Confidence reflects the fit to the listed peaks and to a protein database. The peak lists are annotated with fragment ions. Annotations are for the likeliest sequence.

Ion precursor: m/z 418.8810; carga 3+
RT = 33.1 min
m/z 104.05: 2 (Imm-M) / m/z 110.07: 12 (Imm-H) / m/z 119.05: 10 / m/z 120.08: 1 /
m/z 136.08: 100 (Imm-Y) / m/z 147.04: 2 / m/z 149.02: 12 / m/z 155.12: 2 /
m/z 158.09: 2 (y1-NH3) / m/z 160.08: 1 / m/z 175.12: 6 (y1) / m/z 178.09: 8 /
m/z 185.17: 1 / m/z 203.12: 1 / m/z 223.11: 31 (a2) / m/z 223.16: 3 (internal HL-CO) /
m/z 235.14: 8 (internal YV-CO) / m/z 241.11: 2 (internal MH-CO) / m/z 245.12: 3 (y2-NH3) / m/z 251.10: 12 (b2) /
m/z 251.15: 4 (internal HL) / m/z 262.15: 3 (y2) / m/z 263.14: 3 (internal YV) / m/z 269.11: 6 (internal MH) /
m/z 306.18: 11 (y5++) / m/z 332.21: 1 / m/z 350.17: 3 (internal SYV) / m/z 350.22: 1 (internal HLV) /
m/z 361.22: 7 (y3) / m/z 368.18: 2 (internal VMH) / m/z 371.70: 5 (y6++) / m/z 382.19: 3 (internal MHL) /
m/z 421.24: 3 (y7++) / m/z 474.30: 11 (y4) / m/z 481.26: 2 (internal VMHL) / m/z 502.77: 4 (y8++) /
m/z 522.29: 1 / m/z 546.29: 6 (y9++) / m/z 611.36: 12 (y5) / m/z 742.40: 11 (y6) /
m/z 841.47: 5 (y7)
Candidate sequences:
  YSYVMHLVSR 99%
Mods: none | Elemental formula: C57H87N15O15S | Bond coverage: 9 of 9 | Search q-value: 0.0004 | Protein match: Anthranilate synthase component 1 (trpE, P00895) | Species: Escherichia coli | Stretches of unproven order: none

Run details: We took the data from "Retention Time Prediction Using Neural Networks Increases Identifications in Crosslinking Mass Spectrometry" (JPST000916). Sample from Escherichia coli. The digestion used trypsin. Acquisition was done on Q Exactive.